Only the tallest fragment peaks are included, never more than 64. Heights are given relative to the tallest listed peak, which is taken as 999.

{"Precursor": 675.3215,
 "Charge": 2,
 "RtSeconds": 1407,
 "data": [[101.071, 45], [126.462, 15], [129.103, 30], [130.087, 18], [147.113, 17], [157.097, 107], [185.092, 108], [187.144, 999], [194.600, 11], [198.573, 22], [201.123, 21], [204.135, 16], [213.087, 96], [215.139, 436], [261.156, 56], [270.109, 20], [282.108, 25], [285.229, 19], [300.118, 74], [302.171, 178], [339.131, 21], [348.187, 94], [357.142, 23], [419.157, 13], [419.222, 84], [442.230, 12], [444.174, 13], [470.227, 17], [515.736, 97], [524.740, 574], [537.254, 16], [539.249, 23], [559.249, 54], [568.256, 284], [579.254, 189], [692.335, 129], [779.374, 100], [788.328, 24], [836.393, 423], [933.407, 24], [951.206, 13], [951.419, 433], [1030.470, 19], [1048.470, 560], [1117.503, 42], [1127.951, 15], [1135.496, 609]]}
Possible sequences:
* TISPDGSLC(+57.02)ASGGK | confident
Calculated monoisotopic mass: 1348.6293 Da; Backbone bonds with an ion: 12 of 13; Source protein: Guanine nucleotide-binding protein subunit beta-like protein (SMACR_07639, A0A8S9A073); Position in protein: 199-212; Termini: one end was not made by the enzyme
Peaks accounted for: [(147.11, "y1"), (204.14, "y2"), (261.16, "y3"), (348.19, "y4"), (419.22, "y5"), (579.25, "y6"), (692.34, "y7"), (779.37, "y8"), (836.39, "y9"), (951.42, "y10"), (1048.47, "y11"), (524.74, "y11²⁺"), (1135.50, "y12"), (568.26, "y12²⁺"), (215.14, "b2"), (302.17, "b3"), (129.10, "y1-H2O"), (130.09, "y1-NH3"), (933.41, "y10-H2O"), (1030.47, "y11-H2O"), (515.74, "y11-H2O²⁺"), (1117.50, "y12-H2O"), (559.25, "y12-H2O²⁺"), (187.14, "a2"), (157.10, "int SP-CO"), (185.09, "int SP"), (201.12, "int IS"), (213.09, "int PD"), (270.11, "int PDG"), (282.11, "int SPD-H2O"), (300.12, "int SPD"), (357.14, "int SPDG"), (470.23, "int PDGSL")]

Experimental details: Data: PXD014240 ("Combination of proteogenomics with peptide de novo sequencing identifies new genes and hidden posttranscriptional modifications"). The sample under study is from Sordaria macrospora. Experimental condition: strain: R19027 (wild type); genotype: wild type; genome: PRJNA391581; material: mycelium; time: 7 days; medium: BMM liquid medium; method: trypsin digestion, pH 8. Protease used: trypsin.